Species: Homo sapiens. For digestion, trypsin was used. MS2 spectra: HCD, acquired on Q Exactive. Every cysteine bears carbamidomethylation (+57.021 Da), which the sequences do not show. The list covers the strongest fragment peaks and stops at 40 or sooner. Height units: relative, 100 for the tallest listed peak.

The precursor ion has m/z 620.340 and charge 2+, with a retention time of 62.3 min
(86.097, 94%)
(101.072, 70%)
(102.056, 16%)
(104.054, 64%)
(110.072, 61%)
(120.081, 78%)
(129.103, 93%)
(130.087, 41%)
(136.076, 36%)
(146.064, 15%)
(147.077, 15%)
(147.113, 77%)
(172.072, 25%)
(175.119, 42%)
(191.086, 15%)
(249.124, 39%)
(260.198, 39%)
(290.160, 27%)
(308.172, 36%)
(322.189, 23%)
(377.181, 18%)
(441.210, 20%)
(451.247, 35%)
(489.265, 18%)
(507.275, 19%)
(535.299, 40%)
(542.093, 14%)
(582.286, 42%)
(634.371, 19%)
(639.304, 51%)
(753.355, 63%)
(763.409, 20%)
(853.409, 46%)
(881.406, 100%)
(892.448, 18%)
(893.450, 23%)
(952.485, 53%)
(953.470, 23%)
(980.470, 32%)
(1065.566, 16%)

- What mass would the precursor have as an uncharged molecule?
  It is 1238.665 Da, since (m/z − 1.00728) × 2 gives that value.

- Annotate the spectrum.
  881.406 b7, 86.097 imm. L/I, 129.103 y1-H2O, 120.081 imm. F, 147.113 y1, 101.072 imm. Q, 104.054 imm. M, 753.355 b6, 952.485 a8, 639.304 b5, 582.286 b4, 130.087 y1-NH3, 260.198 y2, 451.247 b3, 980.470 b8, 172.072 int GN, 441.210 b7²⁺, 377.181 b6²⁺

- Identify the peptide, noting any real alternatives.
  RFFMGNQVLK
ID confidence: 99%

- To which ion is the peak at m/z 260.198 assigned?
  Peak at m/z 260.198, assigned y2: the last 2 residues (LK), charge 1+.

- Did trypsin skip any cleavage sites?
  The chain stayed uncut after R1, which makes 1.

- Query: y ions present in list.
  y1 and y2.

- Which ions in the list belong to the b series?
  b3, b4, b5, b6, b7 and b8.